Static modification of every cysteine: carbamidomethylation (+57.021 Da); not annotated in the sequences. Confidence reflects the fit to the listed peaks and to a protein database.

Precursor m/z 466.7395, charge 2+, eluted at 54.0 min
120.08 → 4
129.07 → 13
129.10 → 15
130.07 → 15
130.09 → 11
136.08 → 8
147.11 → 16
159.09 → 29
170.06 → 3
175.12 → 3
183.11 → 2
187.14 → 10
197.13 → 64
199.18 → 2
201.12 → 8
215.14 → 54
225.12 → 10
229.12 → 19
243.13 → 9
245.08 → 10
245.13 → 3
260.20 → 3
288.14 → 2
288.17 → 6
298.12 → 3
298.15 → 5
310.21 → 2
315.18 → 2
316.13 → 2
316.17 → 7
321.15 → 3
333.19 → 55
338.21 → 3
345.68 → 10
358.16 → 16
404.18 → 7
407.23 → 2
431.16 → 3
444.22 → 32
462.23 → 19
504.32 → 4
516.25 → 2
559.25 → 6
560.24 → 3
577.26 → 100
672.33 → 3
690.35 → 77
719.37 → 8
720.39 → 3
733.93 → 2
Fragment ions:
m/z 577.26: y4+
m/z 690.35: y5+
m/z 333.19: y2+
m/z 215.14: a2+
m/z 444.22: y3-H2O+
m/z 159.09: imm W
m/z 229.12: internal LD
m/z 462.23: y3+
m/z 147.11: y1+
m/z 358.16: internal LDE
m/z 129.10: y1-H2O+
m/z 130.09: y1-NH3+
m/z 345.68: y5++
m/z 225.12: b2-H2O+
m/z 245.08: internal DE
m/z 243.13: b2+
m/z 201.12: internal LD-CO
m/z 316.17: y2-NH3+
m/z 559.25: y4-H2O+
m/z 298.12: internal EW-H2O
m/z 338.21: b3-H2O+
m/z 431.16: internal DEW
m/z 672.33: y5-H2O+
m/z 288.14: internal EW-CO
m/z 316.13: internal EW
m/z 315.18: y2-H2O+
Sequence: EILDEWK (very high, 99%)
Molecular formula: C43H65N9O14
Calculated monoisotopic mass: 931.4651 Da
Error: -0.7 ppm
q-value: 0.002
Measured neutral mass: 931.464 Da
Residues the ladder does not order: E1-I2

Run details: Proteins were proteolysed with trypsin. Instrument: Q Exactive; fragmentation: HCD.